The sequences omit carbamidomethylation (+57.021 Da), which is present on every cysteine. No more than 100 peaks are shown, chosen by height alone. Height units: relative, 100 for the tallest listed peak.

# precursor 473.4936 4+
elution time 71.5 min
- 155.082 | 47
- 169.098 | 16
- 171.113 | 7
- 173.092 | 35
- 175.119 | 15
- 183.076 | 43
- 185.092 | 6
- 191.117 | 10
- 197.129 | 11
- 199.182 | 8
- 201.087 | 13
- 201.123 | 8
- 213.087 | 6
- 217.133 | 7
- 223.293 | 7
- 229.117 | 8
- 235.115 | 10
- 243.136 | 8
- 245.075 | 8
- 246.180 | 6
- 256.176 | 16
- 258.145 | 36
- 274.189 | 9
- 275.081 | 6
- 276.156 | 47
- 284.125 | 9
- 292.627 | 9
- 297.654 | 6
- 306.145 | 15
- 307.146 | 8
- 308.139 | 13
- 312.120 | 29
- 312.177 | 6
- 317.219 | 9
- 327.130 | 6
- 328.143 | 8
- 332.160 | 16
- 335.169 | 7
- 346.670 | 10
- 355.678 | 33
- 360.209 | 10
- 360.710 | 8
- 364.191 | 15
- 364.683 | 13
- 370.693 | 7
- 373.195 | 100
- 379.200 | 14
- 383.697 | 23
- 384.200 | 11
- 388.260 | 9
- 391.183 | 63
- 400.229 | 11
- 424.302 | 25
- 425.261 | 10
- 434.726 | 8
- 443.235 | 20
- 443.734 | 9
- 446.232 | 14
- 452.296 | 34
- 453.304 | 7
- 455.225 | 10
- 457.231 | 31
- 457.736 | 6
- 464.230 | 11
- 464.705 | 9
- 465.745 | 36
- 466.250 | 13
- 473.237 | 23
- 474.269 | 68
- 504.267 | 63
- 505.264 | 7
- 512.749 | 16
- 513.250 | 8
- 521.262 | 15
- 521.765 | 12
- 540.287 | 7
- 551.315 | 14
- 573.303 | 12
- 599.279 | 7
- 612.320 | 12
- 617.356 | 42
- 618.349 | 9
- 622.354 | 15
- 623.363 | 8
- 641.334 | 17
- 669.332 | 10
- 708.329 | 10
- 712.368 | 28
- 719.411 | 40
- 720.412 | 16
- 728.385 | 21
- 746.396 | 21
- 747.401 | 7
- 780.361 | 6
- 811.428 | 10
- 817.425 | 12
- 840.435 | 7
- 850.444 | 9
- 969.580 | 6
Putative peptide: KRDPN[Deamidated]GPFQMPAYAAVK
Match probability: 95%
Not ruled out: none close
Chemical formula: C85H131N23O24S
Theoretical neutral mass: 1889.9458 Da
Matched intensity: 20%
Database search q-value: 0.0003
Protein match: Leucine/isoleucine/valine transporter subunit, periplasmic-binding component of ABC superfamily (livK1, Q1LKG9)
Organism: Cupriavidus metallidurans
Precursor neutral mass: 1889.945 Da
Residues the ladder does not order: K1-D3, P4-N5, V16-K17
Labelled peaks:
y2: 246.180
y3: 317.219
y4: 388.260
y5: 551.315
y6: 622.354
y7: 719.411
y7²⁺: 360.209
y8: 850.444
b3: 400.229
b5: 612.320
b6: 669.332
b6²⁺: 335.169
b7²⁺: 383.697
b8²⁺: 457.231
b9²⁺: 521.262
b5-H2O²⁺: 297.654
b9-NH3²⁺: 512.749
a6: 641.334
y7²⁺ iso1: 360.710
b7²⁺ iso1: 384.200
b8²⁺ iso1: 457.736
b9-NH3²⁺ iso1: 513.250
b9²⁺ iso1: 521.765
y6 iso1: 623.363
y7 iso1: 720.412

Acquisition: Biological source: Cupriavidus metallidurans CH34. The sample: medium: Tris-buffered mineral salt medium with sodium gluconate. Enzymatic digestion was performed using trypsin. Fragmentation by HCD; spectra measured on Orbitrap Exploris 480.